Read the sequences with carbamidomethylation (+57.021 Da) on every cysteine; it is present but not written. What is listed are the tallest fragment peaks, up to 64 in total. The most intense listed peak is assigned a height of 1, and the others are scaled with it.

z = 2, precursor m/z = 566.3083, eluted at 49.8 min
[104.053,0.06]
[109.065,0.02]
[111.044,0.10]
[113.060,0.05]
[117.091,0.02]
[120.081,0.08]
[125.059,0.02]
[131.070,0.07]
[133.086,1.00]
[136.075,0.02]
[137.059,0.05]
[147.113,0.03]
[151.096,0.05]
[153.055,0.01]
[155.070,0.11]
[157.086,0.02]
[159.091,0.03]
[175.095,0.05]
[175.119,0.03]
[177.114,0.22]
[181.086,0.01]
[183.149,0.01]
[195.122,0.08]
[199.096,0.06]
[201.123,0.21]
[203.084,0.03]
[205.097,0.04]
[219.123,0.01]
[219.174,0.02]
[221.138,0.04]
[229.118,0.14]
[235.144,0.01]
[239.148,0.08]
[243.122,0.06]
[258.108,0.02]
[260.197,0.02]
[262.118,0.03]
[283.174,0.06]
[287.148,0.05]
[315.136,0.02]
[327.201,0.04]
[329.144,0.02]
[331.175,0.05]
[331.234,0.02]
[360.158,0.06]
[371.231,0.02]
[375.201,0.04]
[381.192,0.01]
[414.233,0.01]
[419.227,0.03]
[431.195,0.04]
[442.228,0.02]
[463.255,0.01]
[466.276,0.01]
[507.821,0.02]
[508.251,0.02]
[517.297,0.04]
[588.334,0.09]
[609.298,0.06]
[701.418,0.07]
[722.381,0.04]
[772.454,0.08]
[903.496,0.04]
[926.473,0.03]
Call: DLMAIAGEALK
Est. probability: 0.99
Formula: C49H86N12O16S
Precursor error: +1.3 ppm
Observed mass: 1130.602 Da
Fragment annotation:
* 147.113 = y1+ +K
* 260.197 = y2+ +L
* 331.234 = y3+ +A
* 517.297 = y5+ +GE
* 588.334 = y6+ +A
* 701.418 = y7+ +I
* 772.454 = y8+ +A
* 903.496 = y9+ +M
* 229.118 = b2+ +DL
* 360.158 = b3+ +M
* 431.195 = b4+ +A
* 201.123 = a2+
* 258.108 = internal AGE
* 329.144 = internal AGEA
* 104.053 = M immonium

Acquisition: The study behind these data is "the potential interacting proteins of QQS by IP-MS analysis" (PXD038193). The sample was sourced from Arabidopsis thaliana. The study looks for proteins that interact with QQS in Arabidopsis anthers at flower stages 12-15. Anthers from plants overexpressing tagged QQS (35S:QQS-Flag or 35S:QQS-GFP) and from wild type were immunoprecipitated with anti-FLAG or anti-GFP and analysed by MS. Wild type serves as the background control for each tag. Sample conditions: material: anthers; time: flower stage 12-15; genotype: QQS overexpression (35S:QQS-GFP); extract: anti-GFP immunoprecipitation. Peptides were generated by digestion with trypsin. Setup: LTQ, HCD.